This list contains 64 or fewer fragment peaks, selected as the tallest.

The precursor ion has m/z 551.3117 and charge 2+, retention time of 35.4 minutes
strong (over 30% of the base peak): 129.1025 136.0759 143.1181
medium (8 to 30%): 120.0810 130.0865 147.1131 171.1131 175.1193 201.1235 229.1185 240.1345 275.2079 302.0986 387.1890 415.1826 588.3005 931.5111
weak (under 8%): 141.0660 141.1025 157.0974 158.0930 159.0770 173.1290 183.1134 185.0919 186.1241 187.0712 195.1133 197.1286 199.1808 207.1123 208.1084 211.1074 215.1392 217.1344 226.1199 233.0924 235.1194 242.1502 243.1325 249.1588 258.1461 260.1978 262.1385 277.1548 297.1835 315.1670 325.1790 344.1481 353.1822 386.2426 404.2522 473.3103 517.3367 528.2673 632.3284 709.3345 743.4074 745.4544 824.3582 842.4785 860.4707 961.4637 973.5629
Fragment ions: 147.1131 is y1 +K, 275.2079 is y2 +K, 404.2522 is y3 +E, 517.3367 is y4 +I, 860.4707 is y7 +DDI, 931.5111 is y8 +A, 171.1131 is b2 +AV, 242.1502 is b3 +A, 129.1025 is y1-H2O, 130.0865 is y1-NH3, 386.2426 is y3-H2O, 143.1181 is a2, 302.0986 is int. ADD, 344.1481 is int. DDI, 415.1826 is int. ADDI
Leading candidate: AVADDIIEKK
How sure: near certain
Also possible: none
Formula: C48H84N12O17 | Calculated monoisotopic mass: 1100.6077 Da | Explained intensity: 52% | Bonds covered: 6 of 9 | From protein: Pyruvate, phosphate dikinase (ppdK, Q73MK7) | Position in protein: 740-749 | Species: Treponema denticola | Neutral mass: 1100.609 Da | Residues whose order the peaks leave open: A1-V2, D4-I6

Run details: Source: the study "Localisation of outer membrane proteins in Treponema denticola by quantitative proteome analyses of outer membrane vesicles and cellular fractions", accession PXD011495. Sample from Treponema denticola ATCC 35405. Recorded for this sample: strain: ATCC 35405. The digest was prepared with trypsin. These are HCD spectra acquired on Q Exactive.